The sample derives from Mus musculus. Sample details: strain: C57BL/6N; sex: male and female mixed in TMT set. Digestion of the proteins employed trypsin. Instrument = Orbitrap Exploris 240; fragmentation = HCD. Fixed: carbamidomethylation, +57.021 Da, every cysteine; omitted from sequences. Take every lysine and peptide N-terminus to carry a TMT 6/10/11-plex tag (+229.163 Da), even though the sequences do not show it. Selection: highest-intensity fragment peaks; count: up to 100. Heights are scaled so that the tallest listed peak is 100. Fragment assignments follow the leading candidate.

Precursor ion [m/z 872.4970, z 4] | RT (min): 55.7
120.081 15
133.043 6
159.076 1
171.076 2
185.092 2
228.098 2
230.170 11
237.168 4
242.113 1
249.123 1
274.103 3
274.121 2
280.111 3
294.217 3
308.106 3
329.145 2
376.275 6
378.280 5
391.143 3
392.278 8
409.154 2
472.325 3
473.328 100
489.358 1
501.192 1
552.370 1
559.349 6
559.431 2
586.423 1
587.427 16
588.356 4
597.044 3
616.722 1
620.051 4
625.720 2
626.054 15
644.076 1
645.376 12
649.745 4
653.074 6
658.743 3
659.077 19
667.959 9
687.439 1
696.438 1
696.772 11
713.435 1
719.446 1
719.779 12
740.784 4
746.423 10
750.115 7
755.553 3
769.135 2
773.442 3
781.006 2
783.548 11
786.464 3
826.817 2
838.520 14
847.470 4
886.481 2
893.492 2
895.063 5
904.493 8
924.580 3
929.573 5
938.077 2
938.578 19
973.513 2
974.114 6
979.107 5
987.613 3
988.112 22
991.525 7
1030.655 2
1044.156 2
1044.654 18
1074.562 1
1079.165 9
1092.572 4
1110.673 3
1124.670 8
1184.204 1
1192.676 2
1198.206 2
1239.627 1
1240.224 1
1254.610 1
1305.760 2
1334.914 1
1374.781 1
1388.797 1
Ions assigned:
m/z 376.275: y1 +K
m/z 473.328: y2 +P
m/z 237.168: y2++
m/z 588.356: y3 +D
m/z 645.376: y4 +G
m/z 746.423: y5 +T
m/z 847.470: y6 +T
m/z 904.493: y7 +G
m/z 991.525: y8 +S
m/z 1092.572: y9 +T
m/z 587.427: b1 +K
m/z 294.217: b1++
m/z 783.548: b3 +PV
m/z 392.278: b3++
m/z 1334.914: b6 +PPK
m/z 667.959: b6++
m/z 781.006: b8++ +PE
m/z 838.520: b9++ +D
m/z 559.349: b9+++
m/z 895.063: b10++ +L
m/z 597.044: b10+++
m/z 938.578: b11++ +S
m/z 626.054: b11+++
m/z 988.112: b12++ +V
m/z 659.077: b12+++
m/z 1044.654: b13++ +I
m/z 696.772: b13+++
m/z 1124.670: b14++ +C
m/z 750.115: b14+++
m/z 1198.206: b15++ +F
m/z 886.481: y7-H2O
m/z 973.513: y8-H2O
m/z 1074.562: y9-H2O
m/z 929.573: b11-H2O++
m/z 979.107: b12-H2O++
m/z 1240.224: b16-NH3++
m/z 559.431: a1
m/z 755.553: a3
m/z 159.076: GT internal
m/z 249.123: FT internal
m/z 274.103: TGD internal
m/z 274.121: IC internal
m/z 280.111: CF-CO internal
m/z 308.106: CF internal
m/z 391.143: CFT-H2O internal
m/z 409.154: CFT internal
m/z 552.370: PPK internal
m/z 893.492: PPKPED internal
m/z 120.081: imm(F)
m/z 133.043: imm(C(cam))
m/z 230.170: tag ion
Peptide: KPVPPKPEDLSVICFTSGTTGDPK [99%]
Taxon: Mus musculus
Neutral mass: 3485.959 Da
Residues whose order the peaks leave open: P2-V3, P4-K6, P7-E8